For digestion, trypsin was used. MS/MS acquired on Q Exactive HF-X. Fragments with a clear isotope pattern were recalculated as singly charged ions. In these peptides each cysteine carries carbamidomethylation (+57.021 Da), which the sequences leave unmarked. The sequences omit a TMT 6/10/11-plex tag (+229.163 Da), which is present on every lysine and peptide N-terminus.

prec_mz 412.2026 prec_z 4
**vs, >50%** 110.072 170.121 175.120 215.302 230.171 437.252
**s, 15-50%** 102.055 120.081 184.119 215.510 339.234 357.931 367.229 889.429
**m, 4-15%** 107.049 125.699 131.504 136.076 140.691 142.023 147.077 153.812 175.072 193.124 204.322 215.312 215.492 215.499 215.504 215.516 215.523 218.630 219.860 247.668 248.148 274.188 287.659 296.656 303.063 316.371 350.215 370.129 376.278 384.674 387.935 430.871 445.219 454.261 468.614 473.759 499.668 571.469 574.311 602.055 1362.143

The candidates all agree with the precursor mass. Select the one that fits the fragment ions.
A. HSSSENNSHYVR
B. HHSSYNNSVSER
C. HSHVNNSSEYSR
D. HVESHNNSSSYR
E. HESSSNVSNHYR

Best fit: A
b and y ions matched: 10 for A, 3 for B, 4 for C, 3 for D and 5 for E.

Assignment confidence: near certain
Fragment matches:
m/z 110.072: Imm-H
m/z 437.252: y3
m/z 230.171: whole tag
m/z 175.120: y1
m/z 184.119: b1 2+
m/z 367.229: b1
m/z 339.234: a1
m/z 102.055: Imm-E
m/z 889.429: y7
m/z 136.076: Imm-Y
m/z 445.219: y7 2+
m/z 274.188: y2
m/z 218.630: b2-H2O 2+
m/z 454.261: b2
m/z 175.072: int SS
m/z 574.311: y4
m/z 287.659: y4 2+
m/z 147.077: int SS-CO